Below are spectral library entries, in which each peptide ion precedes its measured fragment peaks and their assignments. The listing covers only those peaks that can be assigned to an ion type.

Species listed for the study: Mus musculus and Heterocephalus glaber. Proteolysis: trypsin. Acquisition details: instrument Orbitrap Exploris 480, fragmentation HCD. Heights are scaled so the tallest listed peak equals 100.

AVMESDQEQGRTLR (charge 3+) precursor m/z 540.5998
143.118 39% [a2]
171.113 17% [b2]
175.119 9% [y1]
233.096 9% [internal ME-CO]
261.091 4% [internal ME]
365.722 4% [y6(2+)]
389.250 4% [y3]
485.758 3% [y8-NH3(2+)]
494.271 34% [y8(2+)]
551.783 4% [y9(2+)]
595.301 48% [y10(2+)]
650.821 11% [y11-H2O(2+)]
651.319 11% [y11-H2O(2+) M+1]
659.822 45% [y11(2+)]
713.408 3% [y6-NH3]
716.335 4% [y12-H2O(2+)]
716.832 5% [y12-NH3(2+)]
725.342 100% [y12(2+)]
774.870 3% [y13(2+)]
842.444 4% [y7-NH3]
1172.565 4% [y10-NH3]
Reliability: confident, 99%

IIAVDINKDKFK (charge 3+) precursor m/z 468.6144
120.081 10% [immonium F]
129.102 28% [y1-H2O]
130.086 11% [y1-NH3]
143.118 47% [internal AV-CO]
147.113 20% [y1]
157.134 11% [internal IA-CO]
171.113 17% [internal AV]
185.129 21% [internal IA]
199.181 95% [a2]
227.176 21% [b2]
286.141 31% [internal AVD]
294.181 18% [y2]
399.223 8% [internal IAVD]
422.278 18% [y3]
438.252 8% [y7-NH3(2+)]
446.770 10% [y7(2+)]
504.281 29% [y8(2+)]
537.306 13% [y4]
553.815 28% [y9(2+)]
580.324 12% [y10-H2O(2+)]
589.334 100% [y10(2+)]
645.874 13% [y11(2+)]
665.397 13% [y5]
779.442 48% [y6]
892.519 26% [y7]
1007.552 66% [y8]
1106.621 12% [y9]
Reliability: confident, 99%

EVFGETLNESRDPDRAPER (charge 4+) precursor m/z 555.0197
120.081 41% [immonium F]
175.119 8% [y1]
177.103 2% [internal FG-CO]
187.072 3% [internal GE]
201.124 28% [a2]
205.097 4% [internal FG]
211.108 3% [b2-H2O]
229.119 6% [b2]
314.681 11% [y5(2+)]
358.177 3% [b3-H2O]
401.214 2% [y3]
412.208 4% [y7-NH3(2+)]
420.720 100% [y7(2+)]
472.253 2% [y4]
518.928 3% [y13(3+)]
552.609 12% [y14(3+)]
591.284 2% [y10-NH3(2+)]
595.623 9% [y15(3+)]
614.630 44% [y16(3+)]
655.812 2% [y11-NH3(2+)]
663.654 32% [y17(3+)]
666.323 3% [internal PDRAPE]
712.832 6% [y12-NH3(2+)]
769.377 3% [y13-NH3(2+)]
819.900 2% [y14-NH3(2+)]
1002.452 17% [b9-NH3]
Reliability: confident, 99%

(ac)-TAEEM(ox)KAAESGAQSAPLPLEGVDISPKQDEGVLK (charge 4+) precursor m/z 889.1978
183.150 19% [internal PL-CO]
197.093 8% [b2-H2O]
201.088 7% [internal AE]
211.144 17% [internal PL]
340.188 20% [internal PLE]
344.151 11% [b3]
416.288 7% [y4]
445.699 7% [b8(2+)]
473.194 8% [b4]
510.221 15% [b9(2+)]
544.733 11% [b10-H2O(2+)]
545.333 9% [y5]
573.242 17% [b11-H2O(2+)]
611.305 12% [internal PLEGVD]
716.303 9% [b14-H2O(2+)]
748.321 7% [b6]
807.421 8% [y15(2+)]
819.359 10% [b7]
912.495 100% [y17(2+)]
1013.559 18% [y9]
1017.563 78% [y19(2+)]
1019.427 19% [b9]
1053.092 9% [y20(2+)]
1096.596 9% [y21(2+)]
1100.598 20% [y10]
1163.493 7% [b11]
1213.687 14% [y11]
1234.528 10% [b12]
1328.700 17% [y12]
1484.786 10% [y14]
Reliability: confident, 99%

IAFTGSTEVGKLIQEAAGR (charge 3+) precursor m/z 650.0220
120.081 100% [immonium F]
157.134 44% [a2]
175.119 18% [y1]
185.129 56% [b2]
186.124 16% [internal GK]
221.130 21% [internal FT-CO]
249.124 23% [internal FT]
374.213 23% [y4]
503.258 22% [y5]
631.314 45% [y6]
686.384 15% [y13(2+)]
729.892 20% [y14(2+)]
744.399 55% [y7]
749.411 14% [y15-H2O(2+)]
758.412 71% [y15(2+)]
808.938 85% [y16(2+)]
857.474 48% [y8]
873.470 25% [y17-H2O(2+)]
882.460 54% [y17(2+)]
917.987 25% [y18(2+)]
918.491 36% [y18(2+) M+1]
985.584 32% [y9]
1042.601 81% [y10]
1141.674 34% [y11]
1270.695 16% [y12]
Reliability: confident, 99%